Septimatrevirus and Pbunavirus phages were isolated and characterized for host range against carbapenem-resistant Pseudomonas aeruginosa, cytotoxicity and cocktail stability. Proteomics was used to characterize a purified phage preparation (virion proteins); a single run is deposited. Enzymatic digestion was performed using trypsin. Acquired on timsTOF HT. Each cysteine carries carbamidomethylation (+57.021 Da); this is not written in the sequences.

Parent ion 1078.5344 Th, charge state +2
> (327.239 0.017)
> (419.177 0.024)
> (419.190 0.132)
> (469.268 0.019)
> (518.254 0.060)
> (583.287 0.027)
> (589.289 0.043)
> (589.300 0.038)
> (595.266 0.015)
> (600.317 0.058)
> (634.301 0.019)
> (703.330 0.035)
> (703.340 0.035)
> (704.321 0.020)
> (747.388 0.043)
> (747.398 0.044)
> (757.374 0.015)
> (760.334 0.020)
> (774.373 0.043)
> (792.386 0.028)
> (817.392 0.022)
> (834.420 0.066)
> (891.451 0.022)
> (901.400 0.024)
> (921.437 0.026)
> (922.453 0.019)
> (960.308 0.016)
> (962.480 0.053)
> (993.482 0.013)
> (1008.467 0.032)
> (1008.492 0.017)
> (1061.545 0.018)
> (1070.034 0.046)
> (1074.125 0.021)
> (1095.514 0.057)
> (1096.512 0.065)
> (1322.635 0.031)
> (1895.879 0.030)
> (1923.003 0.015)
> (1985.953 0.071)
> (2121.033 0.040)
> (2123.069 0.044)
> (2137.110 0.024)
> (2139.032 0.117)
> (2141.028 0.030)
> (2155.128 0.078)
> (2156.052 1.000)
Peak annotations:
ion	m/z
y3	419.190
b5	469.268
y4	518.254
b6-NH3	583.287
y5	589.289
b6	600.317
y6	703.340
b7	747.388
y7	774.373
b8-NH3	817.392
b8	834.420
b9	891.451
y17(2+)	901.400
y8	921.437
b10	962.480
y19(2+)	993.482
y9	1008.467
b11	1061.545
y10	1095.514
y10 M+1	1096.512
y13	1322.635
y19	1985.953
p	2156.052
Peptide: AVAINMFSGAVSSFANAVDER
Reliability: secure
Mods: none
Precursor mass error: +8.1 ppm
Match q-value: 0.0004